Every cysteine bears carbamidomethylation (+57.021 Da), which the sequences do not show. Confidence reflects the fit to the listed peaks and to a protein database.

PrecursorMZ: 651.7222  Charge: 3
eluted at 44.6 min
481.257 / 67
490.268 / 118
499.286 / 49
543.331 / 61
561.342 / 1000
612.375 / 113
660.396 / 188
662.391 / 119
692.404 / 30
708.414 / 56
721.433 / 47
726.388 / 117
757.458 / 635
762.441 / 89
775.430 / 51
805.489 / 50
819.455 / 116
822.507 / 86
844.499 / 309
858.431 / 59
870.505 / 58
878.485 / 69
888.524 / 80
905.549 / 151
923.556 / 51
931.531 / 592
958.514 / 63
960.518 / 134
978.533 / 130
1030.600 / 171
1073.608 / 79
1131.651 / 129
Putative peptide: LAILNSPLTVSSPVPGLFK (prob. 90%)
PTMs: none | Chemical formula: C92H153N21O25 | Theoretical neutral mass: 1952.1346 Da | Precursor error: +5.2 ppm | Matched intensity: 74% | Bonds covered: 8 of 18 | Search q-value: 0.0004
Ion assignments:
m/z 561.342: y5
m/z 660.396: y6
m/z 757.458: y7
m/z 844.499: y8
m/z 931.531: y9
m/z 1030.600: y10
m/z 1131.651: y11
m/z 612.375: b6
m/z 822.507: b8
m/z 923.556: b9
m/z 662.391: y13-H2O++
m/z 819.455: y16-H2O++
m/z 692.404: b7-NH3
m/z 805.489: b8-NH3
m/z 905.549: b9-H2O

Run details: The origin of the sample is Arabidopsis thaliana. Conditions of this sample: strain: Col-0; time: 2.5 weeks growth; medium: soil, 16 hour photoperiod. The protein sample was treated with trypsin for digestion. Recorded on Q Exactive.